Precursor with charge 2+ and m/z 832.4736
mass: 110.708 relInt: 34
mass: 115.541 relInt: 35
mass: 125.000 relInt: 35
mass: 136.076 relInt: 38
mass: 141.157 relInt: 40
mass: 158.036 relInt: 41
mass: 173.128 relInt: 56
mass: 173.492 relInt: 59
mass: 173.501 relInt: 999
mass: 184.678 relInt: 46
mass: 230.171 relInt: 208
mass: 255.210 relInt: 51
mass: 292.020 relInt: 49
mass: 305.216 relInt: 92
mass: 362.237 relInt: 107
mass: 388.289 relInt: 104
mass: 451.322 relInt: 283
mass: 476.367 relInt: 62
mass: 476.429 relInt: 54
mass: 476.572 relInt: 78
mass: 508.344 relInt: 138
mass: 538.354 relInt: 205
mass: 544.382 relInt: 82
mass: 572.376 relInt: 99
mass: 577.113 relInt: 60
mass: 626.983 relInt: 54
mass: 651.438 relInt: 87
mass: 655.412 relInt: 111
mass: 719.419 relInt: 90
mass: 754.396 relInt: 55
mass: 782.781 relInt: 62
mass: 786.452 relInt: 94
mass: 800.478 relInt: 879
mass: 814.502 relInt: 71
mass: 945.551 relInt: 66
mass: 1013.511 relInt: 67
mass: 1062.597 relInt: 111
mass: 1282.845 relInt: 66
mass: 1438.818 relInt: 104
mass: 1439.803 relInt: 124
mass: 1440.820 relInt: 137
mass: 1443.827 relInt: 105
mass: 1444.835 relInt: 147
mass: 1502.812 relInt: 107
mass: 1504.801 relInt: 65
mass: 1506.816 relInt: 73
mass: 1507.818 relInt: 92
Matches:
1. [TMTpro]-GPLM[Oxidation]MYISK[TMTpro] (98%)
PTMs: a TMTpro tag on the N-terminus, oxidation on M4 and a TMTpro tag on K9; Formula: C63[13C]14H128N12[15N]4O19S2; Explained intensity: 41%; Backbone bonds with an ion: 7 of 8; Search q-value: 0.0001; Protein: Elongation factor 2 (Eef2, P58252); Species: Mus musculus; Observed mass: 1662.933 Da; Stretches of unproven order: P2-L3
What each peak is:
mz,ion
451.322,y1
538.354,y2
651.438,y3
814.502,y4
945.551,y5
362.237,b1
572.376,b3
1013.511,b6
655.412,b4-CH4SO
786.452,b5-CH4SO
1062.597,b7-CH4SO
544.382,a3
800.478,precursor-CH4SO^2
136.076,immonium Y
305.216,whole tag

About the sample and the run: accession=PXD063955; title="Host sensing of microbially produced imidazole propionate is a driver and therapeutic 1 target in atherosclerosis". Organism of origin: Mus musculus. The protease used was trypsin. Run on Orbitrap Fusion, fragmented with HCD.